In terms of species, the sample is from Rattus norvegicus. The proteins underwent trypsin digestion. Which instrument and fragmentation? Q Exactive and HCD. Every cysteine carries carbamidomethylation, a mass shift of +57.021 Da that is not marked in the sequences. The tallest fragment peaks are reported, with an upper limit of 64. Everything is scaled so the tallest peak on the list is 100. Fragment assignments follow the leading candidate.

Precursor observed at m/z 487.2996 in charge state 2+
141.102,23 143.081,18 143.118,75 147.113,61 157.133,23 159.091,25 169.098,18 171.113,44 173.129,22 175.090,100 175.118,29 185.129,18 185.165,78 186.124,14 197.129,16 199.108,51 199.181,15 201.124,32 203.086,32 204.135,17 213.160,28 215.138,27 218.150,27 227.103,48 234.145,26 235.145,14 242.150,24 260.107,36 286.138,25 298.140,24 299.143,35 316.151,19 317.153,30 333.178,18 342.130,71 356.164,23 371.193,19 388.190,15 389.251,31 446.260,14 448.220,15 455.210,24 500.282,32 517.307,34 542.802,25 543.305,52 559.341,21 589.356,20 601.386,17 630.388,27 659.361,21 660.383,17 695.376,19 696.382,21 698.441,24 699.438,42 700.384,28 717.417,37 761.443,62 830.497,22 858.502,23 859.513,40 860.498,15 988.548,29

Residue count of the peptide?
9 residues.

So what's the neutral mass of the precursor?
Multiplying (m/z − 1.00728) by 2 gives a neutral mass of 972.585 Da.

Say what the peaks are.
  147.113 y1 +K
  218.150 y2 +A
  333.178 y3 +D
  446.260 y4 +L
  559.341 y5 +L
  660.383 y6 +T
  761.443 y7 +T
  213.160 b2 +VL
  201.124 y2-NH3
  316.151 y3-NH3
  185.165 a2

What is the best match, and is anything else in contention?
VLTTLLDAK
Match probability: 0.99